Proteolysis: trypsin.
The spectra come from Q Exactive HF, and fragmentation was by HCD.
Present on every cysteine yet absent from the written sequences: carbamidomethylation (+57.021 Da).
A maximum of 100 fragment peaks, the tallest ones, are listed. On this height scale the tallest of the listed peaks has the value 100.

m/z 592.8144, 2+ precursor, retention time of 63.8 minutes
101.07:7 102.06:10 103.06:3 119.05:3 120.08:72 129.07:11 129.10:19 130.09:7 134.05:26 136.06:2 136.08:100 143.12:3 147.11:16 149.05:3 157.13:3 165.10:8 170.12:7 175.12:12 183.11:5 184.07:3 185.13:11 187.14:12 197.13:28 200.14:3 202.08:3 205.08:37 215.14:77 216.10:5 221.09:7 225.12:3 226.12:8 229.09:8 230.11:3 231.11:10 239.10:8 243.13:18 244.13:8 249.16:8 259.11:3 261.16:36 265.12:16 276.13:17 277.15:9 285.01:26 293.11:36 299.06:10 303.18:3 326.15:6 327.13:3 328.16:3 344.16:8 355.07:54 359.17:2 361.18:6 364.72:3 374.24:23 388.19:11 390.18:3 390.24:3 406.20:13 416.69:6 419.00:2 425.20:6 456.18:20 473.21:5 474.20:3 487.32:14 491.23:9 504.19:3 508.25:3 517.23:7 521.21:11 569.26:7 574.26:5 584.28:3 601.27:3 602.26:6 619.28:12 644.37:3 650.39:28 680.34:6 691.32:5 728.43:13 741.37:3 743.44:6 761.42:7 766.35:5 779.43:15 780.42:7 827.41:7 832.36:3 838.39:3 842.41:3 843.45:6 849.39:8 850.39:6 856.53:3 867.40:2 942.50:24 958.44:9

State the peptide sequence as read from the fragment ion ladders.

For the precursor at m/z 592.8144 in charge state 2+, the neutral mass is 1183.614 Da.

Beginning at water plus a proton (19.018), read the y ions from the C-terminus:
y1 147.11: +128.09 = K
y2 261.16: +114.05 = N
y3 374.24: +113.08 = L/I
y4 487.32: +113.08 = L/I
y5 650.39: +163.07 = Y
y6 779.43: +129.04 = E
y7 942.50: +163.07 = Y
Delta mass, final y ion to intact peptide (MH+): 242.12 = a gap that may be E + L/I, or K + N (this step gives no order)

b series, read from the N-terminus, starting from a proton (1.007):
b2 243.13: +242.12 = a gap that may be E + L/I, or K + N (this step gives no order)
b3 406.20: +163.07 = Y

These steps get as far as [242.12 Da]YEYLLNK, leaving the gaps open. Read L as L or I.

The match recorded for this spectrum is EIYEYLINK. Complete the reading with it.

EI accounts for the 242.12 gap (calc. 242.127).
Whole peptide: calculated 1183.612 Da, measured 1183.614.

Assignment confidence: 99%
Peak annotations:
a1 102.06
y1-18 129.10
y1-17 130.09
imm. Y 136.08
y1 147.11
a2 215.14
b2-18 225.12
b2 243.13
y2-17 244.13
y2 261.16
y3 374.24
b3-18 388.19
int YLI 390.24
b3 406.20
int YEY 456.18
y4 487.32
b4-18 517.23
int IYEY 569.26
y5 650.39
y6-18 761.42
y6 779.43
y7 942.50